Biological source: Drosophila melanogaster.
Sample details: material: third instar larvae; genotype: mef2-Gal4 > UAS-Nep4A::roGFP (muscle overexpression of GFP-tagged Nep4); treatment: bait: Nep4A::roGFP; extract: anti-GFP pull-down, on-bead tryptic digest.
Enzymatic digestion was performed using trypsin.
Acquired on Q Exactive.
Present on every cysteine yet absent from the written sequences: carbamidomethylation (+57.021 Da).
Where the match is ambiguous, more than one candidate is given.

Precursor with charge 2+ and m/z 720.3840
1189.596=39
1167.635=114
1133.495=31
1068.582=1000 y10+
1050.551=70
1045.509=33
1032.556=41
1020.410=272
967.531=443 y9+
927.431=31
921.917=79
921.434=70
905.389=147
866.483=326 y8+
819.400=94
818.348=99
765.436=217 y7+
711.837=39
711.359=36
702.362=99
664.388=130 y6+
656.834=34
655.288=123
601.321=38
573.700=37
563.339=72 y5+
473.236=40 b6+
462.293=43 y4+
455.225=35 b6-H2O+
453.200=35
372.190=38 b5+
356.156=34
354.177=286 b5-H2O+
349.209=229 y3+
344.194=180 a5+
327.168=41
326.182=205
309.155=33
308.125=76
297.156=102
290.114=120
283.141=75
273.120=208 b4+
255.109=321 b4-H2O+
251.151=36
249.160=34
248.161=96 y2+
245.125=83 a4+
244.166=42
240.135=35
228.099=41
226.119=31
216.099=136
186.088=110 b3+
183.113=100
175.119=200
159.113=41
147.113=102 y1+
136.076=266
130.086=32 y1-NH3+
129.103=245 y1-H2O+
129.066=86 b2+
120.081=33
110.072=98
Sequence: AGGSVTTTTTTITTK
P(correct): 99%
Other possibilities: -
Mods: none; Monoisotopic mass: 1438.7515 Da; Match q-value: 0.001; Neutral mass: 1438.753 Da; Order not fixed by the main ion series: A1-G2